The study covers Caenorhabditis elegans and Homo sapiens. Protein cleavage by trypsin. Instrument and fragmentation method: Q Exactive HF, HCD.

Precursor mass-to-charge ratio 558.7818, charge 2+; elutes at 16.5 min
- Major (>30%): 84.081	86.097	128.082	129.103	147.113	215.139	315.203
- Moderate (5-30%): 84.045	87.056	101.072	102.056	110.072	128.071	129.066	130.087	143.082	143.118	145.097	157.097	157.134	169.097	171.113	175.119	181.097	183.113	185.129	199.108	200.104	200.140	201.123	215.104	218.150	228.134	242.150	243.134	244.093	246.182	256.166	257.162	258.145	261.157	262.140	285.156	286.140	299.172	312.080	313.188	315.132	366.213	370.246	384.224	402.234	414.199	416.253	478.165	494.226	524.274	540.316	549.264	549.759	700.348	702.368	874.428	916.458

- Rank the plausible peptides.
  LESNQETPAK, near certain, 99%

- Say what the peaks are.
  84.045 = immonium E-H2O; 84.081 = immonium K-NH3; 86.097 = immonium L/I; 87.056 = immonium N; 101.072 = immonium Q; 102.056 = immonium E; 129.103 = y1-H2O; 130.087 = y1-NH3; 147.113 = y1; 200.140 = y2-H2O; 201.123 = y2-NH3; 215.139 = a2; 218.150 = y2; 243.134 = b2; 315.203 = y3; 416.253 = y4; 874.428 = y8

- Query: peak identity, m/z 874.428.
  m/z: 874.428 | Ion: y8 | Description: the last 8 residues (SNQETPAK), charge 1+

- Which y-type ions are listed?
  y1, y2, y3, y4 and y8.